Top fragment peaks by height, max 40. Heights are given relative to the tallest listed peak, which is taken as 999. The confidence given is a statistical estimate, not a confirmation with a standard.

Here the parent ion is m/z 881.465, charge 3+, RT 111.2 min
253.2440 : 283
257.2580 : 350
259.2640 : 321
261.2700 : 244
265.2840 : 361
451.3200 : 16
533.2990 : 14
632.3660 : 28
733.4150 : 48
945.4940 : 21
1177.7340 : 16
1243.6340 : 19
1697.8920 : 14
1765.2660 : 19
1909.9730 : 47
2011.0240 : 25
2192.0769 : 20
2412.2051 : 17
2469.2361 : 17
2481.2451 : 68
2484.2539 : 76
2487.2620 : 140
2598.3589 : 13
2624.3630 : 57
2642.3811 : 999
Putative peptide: (+304.21)-NNVTPDMMEEMYK(+304.21)K(+304.21) (fairly confident)
Calculated monoisotopic mass: 2641.3736 Da | Share of listed intensity explained: 39% | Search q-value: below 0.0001
Peak assignments:
* 451.3200 = y1
* 533.2990 = b2
* 632.3660 = b3
* 733.4150 = b4
* 945.4940 = b6
* 1177.7340 = y4
* 1697.8920 = y8
* 1909.9730 = y10
* 2011.0240 = y11
* 2192.0769 = b13
* 2642.3811 = prec

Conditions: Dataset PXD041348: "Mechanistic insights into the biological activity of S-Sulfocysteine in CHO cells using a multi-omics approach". organism=Cricetulus griseus. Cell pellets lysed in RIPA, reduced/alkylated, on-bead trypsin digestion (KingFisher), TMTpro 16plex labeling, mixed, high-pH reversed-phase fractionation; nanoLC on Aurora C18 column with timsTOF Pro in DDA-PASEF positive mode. Sample details: run type: fraction series; strain: CHO-K1 GS; material: cells; extract: tryptic peptides, high pH reversed-phase fraction; fraction: fraction 3. Digested with trypsin. Measured on timsTOF Pro.